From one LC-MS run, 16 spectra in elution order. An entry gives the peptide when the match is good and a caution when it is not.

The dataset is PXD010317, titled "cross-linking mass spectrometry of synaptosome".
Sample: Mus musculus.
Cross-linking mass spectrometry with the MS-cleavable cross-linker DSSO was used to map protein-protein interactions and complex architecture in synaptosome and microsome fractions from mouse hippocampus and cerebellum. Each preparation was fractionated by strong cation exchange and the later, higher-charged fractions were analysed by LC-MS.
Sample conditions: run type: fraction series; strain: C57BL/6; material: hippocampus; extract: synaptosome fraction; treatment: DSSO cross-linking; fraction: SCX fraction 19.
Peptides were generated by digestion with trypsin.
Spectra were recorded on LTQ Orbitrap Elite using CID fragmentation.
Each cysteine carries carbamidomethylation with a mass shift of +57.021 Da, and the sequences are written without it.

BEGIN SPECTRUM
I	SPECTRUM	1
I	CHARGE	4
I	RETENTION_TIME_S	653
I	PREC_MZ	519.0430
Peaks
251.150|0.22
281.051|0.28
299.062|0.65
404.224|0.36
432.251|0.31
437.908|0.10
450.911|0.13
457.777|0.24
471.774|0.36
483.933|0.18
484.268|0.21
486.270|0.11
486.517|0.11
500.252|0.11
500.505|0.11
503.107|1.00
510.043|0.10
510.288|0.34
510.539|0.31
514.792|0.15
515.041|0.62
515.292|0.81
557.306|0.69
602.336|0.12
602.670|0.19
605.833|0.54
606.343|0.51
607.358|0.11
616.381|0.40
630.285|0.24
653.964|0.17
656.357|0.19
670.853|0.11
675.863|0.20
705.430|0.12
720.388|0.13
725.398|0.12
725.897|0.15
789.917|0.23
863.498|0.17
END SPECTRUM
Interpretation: LHIIEVGTPPTGNQPFPKK - 90%
Modified residues: none; Molecular formula: C96H153N25O26; Error: +0.5 ppm; Bond coverage: 6 of 18; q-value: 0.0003; Neutral mass: 2072.143 Da; Stretches of unproven order: L1-H2, I3-V6, P10-Q14, P15-K19
Interpreted peaks:
  616.381 y5
  557.306 y10++
  605.833 y11++
  404.224 y11+++
  656.357 y12++
  437.908 y12+++
  251.150 b2
  705.430 b6
  863.498 b8
  432.251 b8++
  675.863 y13-H2O++
  725.398 y14-H2O++
  789.917 y15-H2O++
  471.774 b9-H2O++
  720.388 b14-H2O++
  514.792 p-NH3++++
  725.897 y14-H2O++ 13C

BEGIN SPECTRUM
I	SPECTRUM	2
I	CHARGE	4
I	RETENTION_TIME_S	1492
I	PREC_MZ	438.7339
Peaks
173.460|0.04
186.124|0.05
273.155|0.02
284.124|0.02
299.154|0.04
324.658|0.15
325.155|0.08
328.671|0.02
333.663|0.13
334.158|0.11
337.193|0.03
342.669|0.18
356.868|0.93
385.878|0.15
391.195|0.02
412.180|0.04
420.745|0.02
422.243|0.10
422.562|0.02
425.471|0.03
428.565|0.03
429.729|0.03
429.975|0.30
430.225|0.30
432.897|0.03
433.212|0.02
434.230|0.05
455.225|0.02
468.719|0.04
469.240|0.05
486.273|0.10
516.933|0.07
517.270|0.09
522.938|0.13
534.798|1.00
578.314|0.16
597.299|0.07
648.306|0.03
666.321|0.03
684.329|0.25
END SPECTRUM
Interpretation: GKGPEQSPQGRPVGTTR - 90%
Modified residues: none; Molecular formula: C72H122N26O25; Error: -0.5 ppm; Bond coverage: 6 of 16; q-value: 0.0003; Taxon: Mus musculus; Neutral mass: 1750.906 Da; Stretches of unproven order: G1-K2, G3-E5, G10-R17
Interpreted peaks:
  422.243 y8++
  486.273 y9++
  534.798 y10++
  356.868 y10+++
  578.314 y11++
  385.878 y11+++
  428.565 y12+++
  522.938 y15+++
  186.124 b2
  469.240 b5
  597.299 b6
  299.154 b6++
  684.329 b7
  342.669 b7++
  391.195 b8++
  455.225 b9++
  666.321 b7-H2O
  333.663 b7-H2O++
  334.158 b7-NH3++
  284.124 int(GPE)
  412.180 int(GPEQ)

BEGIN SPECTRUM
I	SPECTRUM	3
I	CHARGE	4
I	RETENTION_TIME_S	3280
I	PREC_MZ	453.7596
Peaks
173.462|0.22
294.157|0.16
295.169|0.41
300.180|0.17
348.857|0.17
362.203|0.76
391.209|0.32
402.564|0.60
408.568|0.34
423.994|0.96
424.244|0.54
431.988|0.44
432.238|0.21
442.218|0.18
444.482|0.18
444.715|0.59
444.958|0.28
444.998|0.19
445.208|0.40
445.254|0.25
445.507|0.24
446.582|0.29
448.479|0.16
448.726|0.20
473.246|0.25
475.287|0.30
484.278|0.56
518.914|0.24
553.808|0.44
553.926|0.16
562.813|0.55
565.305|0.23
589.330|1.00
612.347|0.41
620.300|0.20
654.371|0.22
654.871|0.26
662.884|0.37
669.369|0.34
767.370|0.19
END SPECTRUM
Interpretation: HGVPPPGKPVASVNISQK - 90%
Modified residues: none; Molecular formula: C81H134N24O23; Error: +2.2 ppm; Bond coverage: 7 of 17; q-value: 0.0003; Taxon: Mus musculus; Neutral mass: 1811.009 Da; Stretches of unproven order: H1-V3, P6-S12, S16-K18
Interpreted peaks:
  362.203 y3
  475.287 y4
  589.330 y5
  295.169 y5++
  662.884 y13++
  294.157 b3
  391.209 b4
  562.813 b12++
  612.347 b13++
  408.568 b13+++
  669.369 b14++
  446.582 b14+++
  484.278 b15+++
  654.371 y13-NH3++
  553.808 b12-H2O++
  654.871 y13-NH3++ 13C

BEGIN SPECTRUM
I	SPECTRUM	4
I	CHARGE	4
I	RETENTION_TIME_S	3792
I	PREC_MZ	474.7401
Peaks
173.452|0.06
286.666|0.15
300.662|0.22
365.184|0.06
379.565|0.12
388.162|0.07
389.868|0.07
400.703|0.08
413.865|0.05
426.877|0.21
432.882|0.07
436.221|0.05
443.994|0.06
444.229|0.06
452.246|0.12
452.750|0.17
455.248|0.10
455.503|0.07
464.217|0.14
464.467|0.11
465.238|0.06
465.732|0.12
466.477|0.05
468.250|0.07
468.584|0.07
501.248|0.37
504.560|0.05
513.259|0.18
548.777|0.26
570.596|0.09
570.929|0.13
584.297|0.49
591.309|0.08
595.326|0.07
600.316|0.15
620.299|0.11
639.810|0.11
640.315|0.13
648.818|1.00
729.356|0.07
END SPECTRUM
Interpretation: CVQLVEAAAQEREHQK - 90%
Modified residues: only the fixed ones; Molecular formula: C78H130N26O27S; Error: -0.3 ppm; Bond coverage: 6 of 15; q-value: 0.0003; Taxon: Mus musculus; Neutral mass: 1894.931 Da; Stretches of unproven order: C1-Q3, A9-K16
Interpreted peaks:
  513.259 y8++
  548.777 y9++
  584.297 y10++
  389.868 y10+++
  648.818 y11++
  432.882 y11+++
  388.162 b3
  501.248 b4
  600.316 b5
  729.356 b6
  639.810 y11-H2O++
  640.315 y11-H2O++ 13C

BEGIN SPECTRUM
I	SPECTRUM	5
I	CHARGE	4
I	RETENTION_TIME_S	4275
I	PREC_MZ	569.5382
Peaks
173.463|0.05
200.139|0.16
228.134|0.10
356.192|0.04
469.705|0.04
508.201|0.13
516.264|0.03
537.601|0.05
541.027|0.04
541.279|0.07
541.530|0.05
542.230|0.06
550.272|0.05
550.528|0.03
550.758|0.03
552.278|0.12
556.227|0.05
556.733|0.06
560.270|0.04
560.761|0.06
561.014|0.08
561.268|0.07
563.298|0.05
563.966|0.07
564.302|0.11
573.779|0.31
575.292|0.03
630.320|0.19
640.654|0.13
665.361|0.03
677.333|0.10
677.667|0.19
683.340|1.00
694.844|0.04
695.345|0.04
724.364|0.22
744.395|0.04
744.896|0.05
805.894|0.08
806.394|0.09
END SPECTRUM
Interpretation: NIQIKPMSTHM[Oxidation]ANQINQYK - 45%; NIQIKPM[Oxidation]STHMANQINQYK - 45%
Neutral mass: 2274.124 Da
Interpreted peaks (best match):
  552.278 y4
  665.361 y5
  640.654 y16+++
  683.340 y17+++
  541.027 y18++++
  228.134 b2
  356.192 b3
  805.894 b14++
  537.601 b14+++
  575.292 b15+++
  200.139 a2
  541.279 y18++++ 13C
  541.530 y18++++ 13C2
  806.394 b14++ 13C

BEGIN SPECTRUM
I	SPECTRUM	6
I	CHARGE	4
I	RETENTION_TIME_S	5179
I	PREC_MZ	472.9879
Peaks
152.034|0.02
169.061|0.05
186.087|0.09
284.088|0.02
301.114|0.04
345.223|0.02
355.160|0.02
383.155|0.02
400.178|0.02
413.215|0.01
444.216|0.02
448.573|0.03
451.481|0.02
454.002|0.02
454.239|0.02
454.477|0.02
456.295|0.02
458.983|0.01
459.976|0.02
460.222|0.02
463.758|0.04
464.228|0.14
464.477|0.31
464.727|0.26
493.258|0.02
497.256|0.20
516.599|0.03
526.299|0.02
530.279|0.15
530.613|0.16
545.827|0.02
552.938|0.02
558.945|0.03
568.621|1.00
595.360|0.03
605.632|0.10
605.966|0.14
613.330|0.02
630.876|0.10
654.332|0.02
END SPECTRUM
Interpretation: GQDVGRYQVSWSLEHK - 90%
Modified residues: none; Molecular formula: C83H125N25O26; Error: -0.1 ppm; Bond coverage: 7 of 15; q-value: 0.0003; Taxon: Mus musculus; Neutral mass: 1887.922 Da; Stretches of unproven order: G1-Q2, G5-Q8, V9-W11, E14-K16
Interpreted peaks:
  413.215 y3
  526.299 y4
  613.330 y5
  493.258 y8++
  497.256 y12+++
  530.279 y13+++
  568.621 y14+++
  186.087 b2
  301.114 b3
  169.061 b2-NH3
  284.088 b3-NH3
  383.155 b4-NH3
  460.222 int(VSWS)
  530.613 y13+++ 13C

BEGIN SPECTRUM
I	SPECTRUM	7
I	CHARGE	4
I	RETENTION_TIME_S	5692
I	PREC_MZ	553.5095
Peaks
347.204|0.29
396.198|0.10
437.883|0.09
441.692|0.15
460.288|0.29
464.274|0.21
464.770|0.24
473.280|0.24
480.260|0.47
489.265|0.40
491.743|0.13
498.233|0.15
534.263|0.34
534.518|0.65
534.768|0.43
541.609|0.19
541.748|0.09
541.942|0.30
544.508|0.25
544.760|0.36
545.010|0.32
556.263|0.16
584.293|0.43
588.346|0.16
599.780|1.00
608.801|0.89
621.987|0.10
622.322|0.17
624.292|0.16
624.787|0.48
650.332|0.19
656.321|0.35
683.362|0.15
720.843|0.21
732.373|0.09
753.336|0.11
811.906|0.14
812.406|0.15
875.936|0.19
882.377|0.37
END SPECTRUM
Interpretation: EQRPMEELSEEDRFM[Oxidation]LR - 90%
Modified residues: oxidation on M15; Molecular formula: C91H147N27O33S2; Error: -0.3 ppm; Bond coverage: 5 of 16; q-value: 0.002; Taxon: Mus musculus; Neutral mass: 2210.009 Da; Stretches of unproven order: E1-E6, E11-R17
Interpreted peaks:
  491.743 y7++
  556.263 y8++
  599.780 y9++
  656.321 y10++
  437.883 y10+++
  720.843 y11++
  396.198 b3-H2O
  624.292 b5-H2O
  753.336 b6-H2O
  882.377 b7-H2O
  441.692 b7-H2O++
  498.233 b8-H2O++
  541.748 b9-H2O++

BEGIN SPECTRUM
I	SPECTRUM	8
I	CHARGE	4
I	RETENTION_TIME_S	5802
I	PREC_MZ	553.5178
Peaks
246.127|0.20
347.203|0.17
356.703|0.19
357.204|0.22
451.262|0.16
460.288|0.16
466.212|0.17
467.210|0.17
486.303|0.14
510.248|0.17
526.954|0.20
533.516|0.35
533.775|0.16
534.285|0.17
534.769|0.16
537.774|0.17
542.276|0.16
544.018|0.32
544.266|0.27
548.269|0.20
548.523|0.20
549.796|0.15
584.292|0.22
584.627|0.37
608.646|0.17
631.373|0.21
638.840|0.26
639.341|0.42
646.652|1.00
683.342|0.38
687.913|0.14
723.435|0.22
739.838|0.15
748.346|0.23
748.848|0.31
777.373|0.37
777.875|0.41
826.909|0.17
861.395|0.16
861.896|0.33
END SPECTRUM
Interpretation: CLDAVVSTRHEM[Oxidation]LPEFYK - 90%
Modified residues: oxidation on M12; Molecular formula: C97H151N25O30S2; Error: -3.6 ppm; Bond coverage: 5 of 17; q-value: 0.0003; Taxon: Mus musculus; Neutral mass: 2210.042 Da; Stretches of unproven order: C1-L2, D3-A4, S7-L13, P14-K18
Interpreted peaks:
  683.342 y5
  777.373 y12++
  826.909 y13++
  584.627 y14+++
  646.652 y16+++
  510.248 b13+++
  246.127 a2
  777.875 y12++ 13C

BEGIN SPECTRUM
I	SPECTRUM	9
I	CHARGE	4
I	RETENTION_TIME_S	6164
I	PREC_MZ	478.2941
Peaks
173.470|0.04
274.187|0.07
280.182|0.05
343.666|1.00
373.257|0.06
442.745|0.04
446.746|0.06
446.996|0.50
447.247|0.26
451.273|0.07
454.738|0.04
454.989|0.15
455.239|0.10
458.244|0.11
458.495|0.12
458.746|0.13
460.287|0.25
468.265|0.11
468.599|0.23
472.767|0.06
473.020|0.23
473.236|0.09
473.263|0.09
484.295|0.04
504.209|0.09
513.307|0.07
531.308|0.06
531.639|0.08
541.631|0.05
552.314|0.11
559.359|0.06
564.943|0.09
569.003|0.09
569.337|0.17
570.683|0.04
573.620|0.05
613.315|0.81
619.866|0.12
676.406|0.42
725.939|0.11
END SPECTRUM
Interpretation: SLVTVRRDPTLLVSVVR - 90%
Modified residues: none; Molecular formula: C84H152N26O24; Error: +0.0 ppm; Bond coverage: 6 of 16; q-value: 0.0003; Taxon: Mus musculus; Neutral mass: 1909.147 Da; Stretches of unproven order: S1-L2, V3-L11, V16-R17
Interpreted peaks:
  274.187 y2
  373.257 y3
  460.287 y4
  559.359 y5
  280.182 y5++
  570.683 y15+++
  619.866 b11++
  676.406 b12++
  451.273 b12+++
  725.939 b13++
  484.295 b13+++
  513.307 b14+++

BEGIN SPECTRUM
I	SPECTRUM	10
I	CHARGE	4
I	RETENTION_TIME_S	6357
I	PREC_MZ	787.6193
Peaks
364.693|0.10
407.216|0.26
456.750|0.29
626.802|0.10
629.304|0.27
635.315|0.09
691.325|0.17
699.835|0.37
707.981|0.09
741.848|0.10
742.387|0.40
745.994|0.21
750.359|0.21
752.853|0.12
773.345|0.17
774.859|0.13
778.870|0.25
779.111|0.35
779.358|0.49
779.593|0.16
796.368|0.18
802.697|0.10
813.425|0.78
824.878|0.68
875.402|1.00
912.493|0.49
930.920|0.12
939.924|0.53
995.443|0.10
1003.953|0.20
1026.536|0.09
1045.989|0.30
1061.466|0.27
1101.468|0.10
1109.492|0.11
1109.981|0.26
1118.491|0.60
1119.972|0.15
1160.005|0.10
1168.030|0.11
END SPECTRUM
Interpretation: HQSYILAVNDQETGSDTTCWLPNDARR - 90%
Modified residues: only the fixed ones; Molecular formula: C132H203N41O47S; Error: +0.2 ppm; Bond coverage: 12 of 26; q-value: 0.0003; Taxon: Mus musculus; Neutral mass: 3146.448 Da; Stretches of unproven order: H1-I5, D16-L21, P22-R27
Interpreted peaks:
  364.693 y6++
  752.853 y12++
  796.368 y13++
  824.878 y14++
  875.402 y15++
  939.924 y16++
  1003.953 y17++
  1061.466 y18++
  707.981 y18+++
  1118.491 y19++
  745.994 y19+++
  1168.030 y20++
  802.697 y21+++
  629.304 b5
  742.387 b6
  813.425 b7
  407.216 b7++
  912.493 b8
  456.750 b8++
  1026.536 b9
  635.315 b11++
  699.835 b12++
  750.359 b13++
  778.870 b14++
  930.920 y16-H2O++
  995.443 y17-NH3++
  1109.492 y19-H2O++
  1109.981 y19-NH3++
  626.802 b11-NH3++
  691.325 b12-NH3++
  741.848 b13-NH3++

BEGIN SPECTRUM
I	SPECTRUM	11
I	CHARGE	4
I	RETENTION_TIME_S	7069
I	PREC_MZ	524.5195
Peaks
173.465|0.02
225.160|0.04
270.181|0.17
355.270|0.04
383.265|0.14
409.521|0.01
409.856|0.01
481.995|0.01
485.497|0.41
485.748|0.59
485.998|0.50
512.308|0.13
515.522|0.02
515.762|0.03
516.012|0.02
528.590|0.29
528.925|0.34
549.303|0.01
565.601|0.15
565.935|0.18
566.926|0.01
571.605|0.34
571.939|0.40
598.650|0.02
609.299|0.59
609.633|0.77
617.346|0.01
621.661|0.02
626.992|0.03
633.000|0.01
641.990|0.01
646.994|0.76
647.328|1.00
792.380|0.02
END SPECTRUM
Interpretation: GVLLEPFIHQVGGHSSMMR - 90%
Modified residues: none; Molecular formula: C92H147N27O25S2; Error: -0.7 ppm; Bond coverage: 5 of 18; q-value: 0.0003; Taxon: Mus musculus; Neutral mass: 2094.049 Da; Stretches of unproven order: G1-V2, P6-I8, H9-R19
Interpreted peaks:
  409.521 y11+++
  792.380 y14++
  528.590 y14+++
  571.605 y15+++
  609.299 y16+++
  646.994 y17+++
  485.497 y17++++
  270.181 b3
  383.265 b4
  512.308 b5
  355.270 a4
  409.856 y11+++ 13C
  485.748 y17++++ 13C
  485.998 y17++++ 13C2
  528.925 y14+++ 13C
  571.939 y15+++ 13C
  609.633 y16+++ 13C
  647.328 y17+++ 13C

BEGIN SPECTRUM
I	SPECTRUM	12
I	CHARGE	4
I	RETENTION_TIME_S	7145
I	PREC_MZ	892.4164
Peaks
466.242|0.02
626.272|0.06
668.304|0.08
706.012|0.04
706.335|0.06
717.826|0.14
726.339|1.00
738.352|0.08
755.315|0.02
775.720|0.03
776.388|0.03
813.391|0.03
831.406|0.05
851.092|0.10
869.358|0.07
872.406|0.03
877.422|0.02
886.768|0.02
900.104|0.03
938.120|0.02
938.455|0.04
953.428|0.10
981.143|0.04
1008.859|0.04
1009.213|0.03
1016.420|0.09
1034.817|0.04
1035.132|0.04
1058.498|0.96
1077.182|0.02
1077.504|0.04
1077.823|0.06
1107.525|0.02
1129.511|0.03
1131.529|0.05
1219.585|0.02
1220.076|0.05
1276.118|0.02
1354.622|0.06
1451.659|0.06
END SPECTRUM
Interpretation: WMRENVPEDSRPSTGYPLPPQIFNECQYR - 90%
Modified residues: only the fixed ones; Molecular formula: C157H232N44O48S2; Error: -4.0 ppm; Bond coverage: 12 of 28; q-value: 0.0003; Taxon: Mus musculus; Neutral mass: 3565.636 Da; Stretches of unproven order: W1-Y16, P20-Q21
Interpreted peaks:
  466.242 y3
  626.272 y4
  755.315 y5
  869.358 y6
  1016.420 y7
  1129.511 y8
  1354.622 y10
  1451.659 y11
  726.339 y11++
  831.406 y13++
  953.428 b16++
  668.304 b17+++
  1058.498 b18++
  706.012 b18+++
  738.352 b19+++
  1219.585 b21++
  813.391 b21+++
  1276.118 b22++
  851.092 b22+++
  900.104 b23+++
  938.120 b24+++
  981.143 b25+++
  1077.182 b27+++
  1131.529 b28+++
  717.826 y11-NH3++
  938.455 b24+++ 13C
  1220.076 b21++ 13C

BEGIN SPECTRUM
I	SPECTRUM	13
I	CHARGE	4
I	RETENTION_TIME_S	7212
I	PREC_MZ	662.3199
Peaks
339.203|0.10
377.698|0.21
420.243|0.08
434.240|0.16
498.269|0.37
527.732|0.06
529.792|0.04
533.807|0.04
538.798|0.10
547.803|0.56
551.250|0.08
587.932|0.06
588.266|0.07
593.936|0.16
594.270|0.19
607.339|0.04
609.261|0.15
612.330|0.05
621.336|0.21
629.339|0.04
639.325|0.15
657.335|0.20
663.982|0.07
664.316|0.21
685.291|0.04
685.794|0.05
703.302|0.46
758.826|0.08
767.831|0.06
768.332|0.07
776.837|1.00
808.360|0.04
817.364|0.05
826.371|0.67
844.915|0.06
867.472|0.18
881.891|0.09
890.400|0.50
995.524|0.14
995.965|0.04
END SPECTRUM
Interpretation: IHFSTAPIQVFSTYSNEDYDRR - 90%
Modified residues: none; Molecular formula: C118H172N32O38; Error: -0.2 ppm; Bond coverage: 8 of 21; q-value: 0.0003; Taxon: Mus musculus; Neutral mass: 2645.250 Da; Stretches of unproven order: I1-A6, S12-T13, S15-R22
Interpreted peaks:
  527.732 y8++
  609.261 y9++
  703.302 y11++
  776.837 y12++
  826.371 y13++
  551.250 y13+++
  890.400 y14++
  593.936 y14+++
  663.982 y16+++
  657.335 b6
  377.698 b7++
  867.472 b8
  434.240 b8++
  995.524 b9
  498.269 b9++
  547.803 b10++
  621.336 b11++
  767.831 y12-H2O++
  817.364 y13-H2O++
  881.891 y14-NH3++
  639.325 b6-H2O
  538.798 b10-H2O++
  612.330 b11-H2O++
  629.339 a6
  339.203 int(PIQ)
  594.270 y14+++ 13C
  768.332 y12-H2O++ 13C

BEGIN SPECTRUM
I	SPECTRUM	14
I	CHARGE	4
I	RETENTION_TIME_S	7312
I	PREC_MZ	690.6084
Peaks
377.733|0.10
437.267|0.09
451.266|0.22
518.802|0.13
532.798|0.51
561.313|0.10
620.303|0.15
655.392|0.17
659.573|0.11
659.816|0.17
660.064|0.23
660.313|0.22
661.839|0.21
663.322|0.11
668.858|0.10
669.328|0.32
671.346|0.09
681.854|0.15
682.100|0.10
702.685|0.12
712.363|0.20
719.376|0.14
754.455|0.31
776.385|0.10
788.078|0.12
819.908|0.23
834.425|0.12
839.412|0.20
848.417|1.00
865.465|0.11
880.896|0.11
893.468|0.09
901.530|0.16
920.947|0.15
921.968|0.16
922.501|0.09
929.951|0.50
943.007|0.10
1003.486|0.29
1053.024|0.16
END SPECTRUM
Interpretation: TGRNIIVFYGSQTGTAEEFANRLSK - 90%
Modified residues: none; Molecular formula: C121H191N35O39; Error: +0.2 ppm; Bond coverage: 8 of 24; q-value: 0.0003; Taxon: Mus musculus; Neutral mass: 2758.404 Da; Stretches of unproven order: T1-I6, G14-K25
Interpreted peaks:
  661.839 y12++
  712.363 y13++
  776.385 y14++
  819.908 y15++
  848.417 y16++
  929.951 y17++
  620.303 y17+++
  1003.486 y18++
  669.328 y18+++
  1053.024 y19++
  655.392 b6
  754.455 b7
  377.733 b7++
  901.530 b8
  451.266 b8++
  532.798 b9++
  561.313 b10++
  668.858 b12++
  719.376 b13++
  839.412 y16-H2O++
  920.947 y17-H2O++

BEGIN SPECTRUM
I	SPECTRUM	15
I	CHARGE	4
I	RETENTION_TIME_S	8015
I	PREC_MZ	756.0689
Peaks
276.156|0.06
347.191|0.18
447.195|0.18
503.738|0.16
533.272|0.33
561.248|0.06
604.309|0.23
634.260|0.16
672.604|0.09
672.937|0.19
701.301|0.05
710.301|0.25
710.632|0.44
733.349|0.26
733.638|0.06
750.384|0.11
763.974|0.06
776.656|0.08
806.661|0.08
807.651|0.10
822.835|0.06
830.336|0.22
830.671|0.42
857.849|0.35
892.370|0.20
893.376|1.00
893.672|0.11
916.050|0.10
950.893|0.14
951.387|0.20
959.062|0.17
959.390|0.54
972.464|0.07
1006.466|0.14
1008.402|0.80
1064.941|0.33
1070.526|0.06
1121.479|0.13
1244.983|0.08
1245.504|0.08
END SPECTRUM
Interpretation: HPEAEDPSAEHPWCAWDICEAWAEK - 90%
Modified residues: only the fixed ones; Molecular formula: C133H181N35O43S2; Error: -1.0 ppm; Bond coverage: 10 of 24; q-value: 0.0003; Taxon: Mus musculus; Neutral mass: 3020.246 Da; Stretches of unproven order: H1-A15
Interpreted peaks:
  276.156 y2
  347.191 y3
  533.272 y4
  604.309 y5
  733.349 y6
  893.376 y7
  447.195 y7++
  1006.466 y8
  503.738 y8++
  1121.479 y9
  561.248 y9++
  857.849 b15++
  950.893 b16++
  634.260 b16+++
  1008.402 b17++
  672.604 b17+++
  1064.941 b18++
  710.301 b18+++
  806.661 b20+++
  1244.983 b21++
  830.336 b21+++
  892.370 b22+++
  916.050 b23+++
  959.062 b24+++
  672.937 b17+++ 13C
  710.632 b18+++ 13C
  830.671 b21+++ 13C
  951.387 b16++ 13C
  959.390 b24+++ 13C

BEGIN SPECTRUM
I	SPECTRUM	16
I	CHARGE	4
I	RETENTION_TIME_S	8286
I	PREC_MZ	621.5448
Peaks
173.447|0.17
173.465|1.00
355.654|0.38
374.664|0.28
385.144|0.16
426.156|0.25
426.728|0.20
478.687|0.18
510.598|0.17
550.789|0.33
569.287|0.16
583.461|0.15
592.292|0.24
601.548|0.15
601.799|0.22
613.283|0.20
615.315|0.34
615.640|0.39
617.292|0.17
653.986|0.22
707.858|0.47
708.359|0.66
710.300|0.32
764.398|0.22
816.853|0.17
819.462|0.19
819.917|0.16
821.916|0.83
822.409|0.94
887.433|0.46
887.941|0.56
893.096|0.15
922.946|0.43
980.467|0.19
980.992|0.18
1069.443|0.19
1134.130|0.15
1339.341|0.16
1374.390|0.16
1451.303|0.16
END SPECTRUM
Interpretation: HGACVNAMDLWQFTPLHEAASK - 90%
Modified residues: only the fixed ones; Molecular formula: C109H163N31O32S2; Error: -0.8 ppm; Bond coverage: 8 of 21; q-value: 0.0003; Neutral mass: 2482.150 Da; Stretches of unproven order: H1-C4, V5-N6, W11-Q12, F13-T14, P15-K22
Interpreted peaks:
  426.728 y8++
  550.789 y10++
  707.858 y12++
  764.398 y13++
  821.916 y14++
  887.433 y15++
  922.946 y16++
  615.640 y16+++
  426.156 b4
  710.300 b7
  355.654 b7++
  478.687 b9++
  1069.443 b10
  617.292 p-NH3++++
  708.359 y12++ 13C
  887.941 y15++ 13C